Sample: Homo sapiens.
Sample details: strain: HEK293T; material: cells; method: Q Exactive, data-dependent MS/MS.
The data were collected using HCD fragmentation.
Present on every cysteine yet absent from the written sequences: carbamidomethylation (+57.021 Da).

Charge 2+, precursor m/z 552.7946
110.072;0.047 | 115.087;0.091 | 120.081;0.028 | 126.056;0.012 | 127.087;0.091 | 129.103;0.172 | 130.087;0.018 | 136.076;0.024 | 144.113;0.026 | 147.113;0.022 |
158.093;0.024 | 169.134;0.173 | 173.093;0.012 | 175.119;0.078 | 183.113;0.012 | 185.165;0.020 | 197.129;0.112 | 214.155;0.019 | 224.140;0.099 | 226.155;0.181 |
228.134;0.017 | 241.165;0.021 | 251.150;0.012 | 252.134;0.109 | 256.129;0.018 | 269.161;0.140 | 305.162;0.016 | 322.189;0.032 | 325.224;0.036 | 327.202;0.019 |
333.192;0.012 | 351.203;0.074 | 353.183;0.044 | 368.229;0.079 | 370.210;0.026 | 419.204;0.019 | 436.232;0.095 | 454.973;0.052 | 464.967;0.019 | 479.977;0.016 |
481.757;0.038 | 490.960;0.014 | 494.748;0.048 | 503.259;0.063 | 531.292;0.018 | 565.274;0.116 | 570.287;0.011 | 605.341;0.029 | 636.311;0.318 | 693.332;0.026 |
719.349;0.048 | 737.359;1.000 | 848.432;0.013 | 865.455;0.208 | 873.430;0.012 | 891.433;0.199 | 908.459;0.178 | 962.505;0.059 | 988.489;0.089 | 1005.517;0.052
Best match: [+43.0058]-VPKTAENFR
Assignment confidence: 90%
Runners-up: VPK[+43.0058]TAENFR 10%
The doubt is over which residue is modified.
PTMs: carbamylation on the N-terminus
Elemental formula: C48H77N15O15
Calculated monoisotopic mass: 1103.5724 Da
Precursor mass error: +2.1 ppm
Explained intensity: 55%
Backbone bonds with an ion: 8 of 8
Observed mass: 1103.575 Da
Peak annotations (best match):
175.119: y1
322.189: y2
436.232: y3
565.274: y4
636.311: y5
737.359: y6
865.455: y7
962.505: y8
481.757: y8^2
368.229: b3
158.093: y1-NH3
305.162: y2-NH3
419.204: y3-NH3
719.349: y6-H2O
848.432: y7-NH3
351.203: b3-NH3
115.087: a1
173.093: int. TA
226.155: int. PK
327.202: int. PKT
120.081: imm F